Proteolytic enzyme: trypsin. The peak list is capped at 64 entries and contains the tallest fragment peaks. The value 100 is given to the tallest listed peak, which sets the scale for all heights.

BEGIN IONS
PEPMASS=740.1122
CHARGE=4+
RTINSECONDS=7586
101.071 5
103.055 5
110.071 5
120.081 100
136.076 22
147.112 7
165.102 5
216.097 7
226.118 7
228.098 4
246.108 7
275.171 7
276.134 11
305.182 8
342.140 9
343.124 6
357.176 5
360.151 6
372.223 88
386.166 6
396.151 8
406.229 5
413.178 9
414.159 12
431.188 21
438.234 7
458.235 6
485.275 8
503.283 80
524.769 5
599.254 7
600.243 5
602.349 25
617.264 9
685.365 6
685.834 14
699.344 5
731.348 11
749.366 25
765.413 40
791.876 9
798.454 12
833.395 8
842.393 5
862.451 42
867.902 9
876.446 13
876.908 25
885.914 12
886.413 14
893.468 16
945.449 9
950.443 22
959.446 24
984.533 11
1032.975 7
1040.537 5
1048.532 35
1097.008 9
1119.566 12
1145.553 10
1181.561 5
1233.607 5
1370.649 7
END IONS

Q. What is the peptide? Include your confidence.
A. SAIC[Carbamidomethyl]PHQLTHPQPDTSFFQYVPTGTK (almost certain)

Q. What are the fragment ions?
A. F immonium (120.081), y5 (503.283), y7 (765.413), b16-H2O^2 (876.908), y6 (602.349), b17^2 (959.446), b17-H2O^2 (950.443), Y immonium (136.076), y8 (893.468), b16^2 isotope (886.413), b12^2 (685.834), y8-NH3 (876.446), b16^2 (885.914), internal FQ (276.134), b10 (1145.553), b14^2 (791.876), b19^2 (1097.008), y3 (305.182), b15-H2O^2 (833.395), y5-H2O (485.275), b12 (1370.649), b18^2 (1032.975), internal PQ (226.118), y1 (147.112), y8-H2O^2 (438.234), y4 (406.229), b15^2 (842.393), Q immonium (101.071), H immonium (110.071), y9 (1040.537), internal PTGT (357.176)

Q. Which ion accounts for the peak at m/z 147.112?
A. It is y1 at m/z 147.112: the last residue (K), charge 1+.

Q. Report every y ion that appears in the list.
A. y1, y3, y4, y5, y6, y7, y8 and y9.